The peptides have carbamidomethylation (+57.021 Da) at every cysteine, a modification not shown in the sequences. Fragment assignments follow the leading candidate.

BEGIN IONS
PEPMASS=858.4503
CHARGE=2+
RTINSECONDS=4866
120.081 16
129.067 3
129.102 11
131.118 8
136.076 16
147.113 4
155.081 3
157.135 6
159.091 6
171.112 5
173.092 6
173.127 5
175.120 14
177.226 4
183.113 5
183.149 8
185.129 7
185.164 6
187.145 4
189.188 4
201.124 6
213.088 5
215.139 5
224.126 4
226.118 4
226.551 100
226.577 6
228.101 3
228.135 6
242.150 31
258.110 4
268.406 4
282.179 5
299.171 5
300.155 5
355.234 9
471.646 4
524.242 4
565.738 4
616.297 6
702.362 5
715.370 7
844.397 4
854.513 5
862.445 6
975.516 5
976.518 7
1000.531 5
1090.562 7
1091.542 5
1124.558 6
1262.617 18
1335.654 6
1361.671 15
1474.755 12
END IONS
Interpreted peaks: 175.120 = y1, 616.297 = y5, 715.370 = y6, 862.445 = y7, 975.516 = y8, 1090.562 = y9, 1262.617 = y11, 1361.671 = y12, 1474.755 = y13, 242.150 = b2, 355.234 = b3, 120.081 = immonium F, 976.518 = y8 M+1
Likeliest peptide: IQLVGDDLFVTNPER (uncertain); or LQIVGDDLFVTNPER (uncertain); or IQIVGDDLFVTNPER (outside chance)
These differ only by I and L, which have the same mass.
Neutral mass: 1714.886 Da

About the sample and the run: The sample: material: tomb wall material. The digesting enzyme was trypsin. The measurements used Orbitrap Exploris 480 as the mass spectrometer and HCD for fragmentation.